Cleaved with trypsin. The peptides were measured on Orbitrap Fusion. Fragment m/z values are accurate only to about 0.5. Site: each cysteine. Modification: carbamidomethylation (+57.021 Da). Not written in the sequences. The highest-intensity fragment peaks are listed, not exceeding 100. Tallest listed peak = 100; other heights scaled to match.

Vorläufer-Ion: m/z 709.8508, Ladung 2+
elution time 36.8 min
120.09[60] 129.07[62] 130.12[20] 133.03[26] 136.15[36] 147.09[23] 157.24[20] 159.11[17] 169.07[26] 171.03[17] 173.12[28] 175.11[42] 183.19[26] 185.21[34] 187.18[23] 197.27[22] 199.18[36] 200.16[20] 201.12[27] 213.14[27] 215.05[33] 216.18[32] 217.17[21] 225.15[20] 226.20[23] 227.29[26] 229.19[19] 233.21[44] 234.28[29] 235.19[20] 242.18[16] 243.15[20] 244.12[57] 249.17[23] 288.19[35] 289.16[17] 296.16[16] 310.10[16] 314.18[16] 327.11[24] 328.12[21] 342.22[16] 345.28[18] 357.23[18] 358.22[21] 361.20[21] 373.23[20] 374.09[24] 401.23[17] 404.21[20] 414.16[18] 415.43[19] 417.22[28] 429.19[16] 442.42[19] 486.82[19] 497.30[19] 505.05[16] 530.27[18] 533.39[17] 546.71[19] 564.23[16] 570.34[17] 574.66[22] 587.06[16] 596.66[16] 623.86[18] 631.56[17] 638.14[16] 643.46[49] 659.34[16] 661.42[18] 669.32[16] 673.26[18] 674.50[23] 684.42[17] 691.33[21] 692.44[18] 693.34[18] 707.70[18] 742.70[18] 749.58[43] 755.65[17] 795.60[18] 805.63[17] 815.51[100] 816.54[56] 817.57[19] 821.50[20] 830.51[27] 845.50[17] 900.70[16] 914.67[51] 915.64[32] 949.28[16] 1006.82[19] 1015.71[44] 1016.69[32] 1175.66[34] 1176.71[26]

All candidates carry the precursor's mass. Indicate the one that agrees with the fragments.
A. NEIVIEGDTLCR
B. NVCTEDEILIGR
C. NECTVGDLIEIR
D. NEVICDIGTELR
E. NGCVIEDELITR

C
Count the b and y ions that match: 6 for A, 4 for B, 13 for C, 5 for D and 5 for E.

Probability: 98%
Annotation: 157.24 -> y1-H2O | 175.11 -> y1 | 226.20 -> b2-H2O | 244.12 -> b2 | 288.19 -> y2 | 404.21 -> b3 | 417.22 -> y3 | 505.05 -> b4 | 530.27 -> y4 | 643.46 -> y5 | 661.42 -> b6 | 815.51 -> y7 | 816.54 -> y7 13C | 914.67 -> y8 | 915.64 -> y8 13C | 1015.71 -> y9 | 1016.69 -> y9 13C | 1175.66 -> y10 | 1176.71 -> y10 13C